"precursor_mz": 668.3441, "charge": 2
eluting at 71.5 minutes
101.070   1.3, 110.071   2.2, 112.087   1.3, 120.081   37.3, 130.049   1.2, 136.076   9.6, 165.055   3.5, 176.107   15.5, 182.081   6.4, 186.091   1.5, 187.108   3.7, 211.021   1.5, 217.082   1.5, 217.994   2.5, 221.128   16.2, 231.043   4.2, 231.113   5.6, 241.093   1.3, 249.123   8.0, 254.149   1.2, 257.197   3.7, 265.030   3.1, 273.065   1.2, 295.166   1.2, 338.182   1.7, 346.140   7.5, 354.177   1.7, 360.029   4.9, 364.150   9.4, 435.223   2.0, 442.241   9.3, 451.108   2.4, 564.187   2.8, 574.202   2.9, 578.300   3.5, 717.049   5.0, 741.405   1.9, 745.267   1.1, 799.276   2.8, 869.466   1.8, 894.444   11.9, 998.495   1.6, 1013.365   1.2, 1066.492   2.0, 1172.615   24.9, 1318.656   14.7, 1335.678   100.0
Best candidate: RIGDWLQERY
Reliability: 90%
PTMs: none | Matched intensity: 42% | From protein: Dual specificity protein kinase CLK3 (CLK3, P49761)
Peak assignments: 101.070 is Q immonium | 112.087 is R-NH3 immonium | 136.076 is Y immonium | 182.081 is y1 | 338.182 is y2 | 442.241 is b4 | 741.405 is b6 | 869.466 is b7 | 894.444 is y6 | 998.495 is b8 | 1066.492 is y8 | 1335.678 is precursor

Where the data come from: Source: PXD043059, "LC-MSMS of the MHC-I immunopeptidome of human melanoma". This sample is of Homo sapiens origin. Recorded for this sample: extract: MHC class I immunoprecipitated peptides. Was there a digestion step? No, the peptides were measured without protease treatment. Mass spectrometer used: orbitrap.